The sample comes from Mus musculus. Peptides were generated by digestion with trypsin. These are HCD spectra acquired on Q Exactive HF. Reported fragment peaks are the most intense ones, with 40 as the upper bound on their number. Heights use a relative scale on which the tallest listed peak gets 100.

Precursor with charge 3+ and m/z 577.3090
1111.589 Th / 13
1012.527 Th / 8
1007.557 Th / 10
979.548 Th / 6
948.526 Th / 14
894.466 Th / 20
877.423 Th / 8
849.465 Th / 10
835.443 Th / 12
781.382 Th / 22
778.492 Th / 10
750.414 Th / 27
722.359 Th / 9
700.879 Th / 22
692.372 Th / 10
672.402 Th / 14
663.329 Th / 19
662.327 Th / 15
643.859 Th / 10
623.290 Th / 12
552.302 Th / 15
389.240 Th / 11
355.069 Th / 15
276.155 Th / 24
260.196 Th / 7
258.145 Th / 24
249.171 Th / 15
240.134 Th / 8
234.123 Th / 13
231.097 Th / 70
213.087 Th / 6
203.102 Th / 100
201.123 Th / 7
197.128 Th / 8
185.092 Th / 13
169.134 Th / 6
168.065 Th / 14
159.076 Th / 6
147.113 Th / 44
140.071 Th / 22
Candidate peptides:
  TEVNTNH[Carbamidomethyl]VLIYIEK (65%)
  none of these (35%)
Neutral mass: 1728.905 Da
Fragment ions: 147.113 y1, 203.102 a2, 213.087 b2-H2O, 231.097 b2, 258.145 y2-H2O, 276.155 y2, 389.240 y3, 552.302 y4, 643.859 y10++, 692.372 y11-NH3++, 700.879 y11++, 750.414 y12++